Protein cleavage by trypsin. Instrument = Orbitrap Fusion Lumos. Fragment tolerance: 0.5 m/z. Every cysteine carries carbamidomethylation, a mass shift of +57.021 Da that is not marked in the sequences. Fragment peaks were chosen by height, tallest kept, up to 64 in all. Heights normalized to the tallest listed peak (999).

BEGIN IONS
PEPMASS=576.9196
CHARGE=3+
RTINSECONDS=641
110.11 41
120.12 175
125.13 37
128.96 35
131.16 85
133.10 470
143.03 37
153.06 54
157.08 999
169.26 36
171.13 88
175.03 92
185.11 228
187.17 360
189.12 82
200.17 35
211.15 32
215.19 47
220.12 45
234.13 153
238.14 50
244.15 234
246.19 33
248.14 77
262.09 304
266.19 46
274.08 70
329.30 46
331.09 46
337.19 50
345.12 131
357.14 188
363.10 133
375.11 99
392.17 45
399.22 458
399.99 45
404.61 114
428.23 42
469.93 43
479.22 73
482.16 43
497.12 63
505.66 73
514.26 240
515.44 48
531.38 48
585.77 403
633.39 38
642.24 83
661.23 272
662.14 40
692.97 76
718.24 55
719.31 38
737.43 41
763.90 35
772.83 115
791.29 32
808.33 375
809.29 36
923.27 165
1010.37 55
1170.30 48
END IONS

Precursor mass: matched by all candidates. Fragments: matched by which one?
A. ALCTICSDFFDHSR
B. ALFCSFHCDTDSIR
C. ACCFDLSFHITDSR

(A)
Count of matched b and y ions: 21 for A, 4 for B and 6 for C.

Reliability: confident
What each peak is:
175.03: y1 +R
262.09: y2 +S
399.22: y3 +H
200.17: y3^2
514.26: y4 +D
661.23: y5 +F
331.09: y5^2
808.33: y6 +F
404.61: y6^2
923.27: y7 +D
1010.37: y8 +S
505.66: y8^2
1170.30: y9 +C
585.77: y9^2
642.24: y10^2 +I
692.97: y11^2 +T
772.83: y12^2 +C
185.11: b2 +AL
345.12: b3 +C
719.31: b6 +TIC
244.15: y2-18
791.29: y6-17
428.23: b4-18
157.08: a2 or y1-18
110.11: imm. H
120.12: imm. F
515.44: y4 isotope
662.14: y5 isotope
809.29: y6 isotope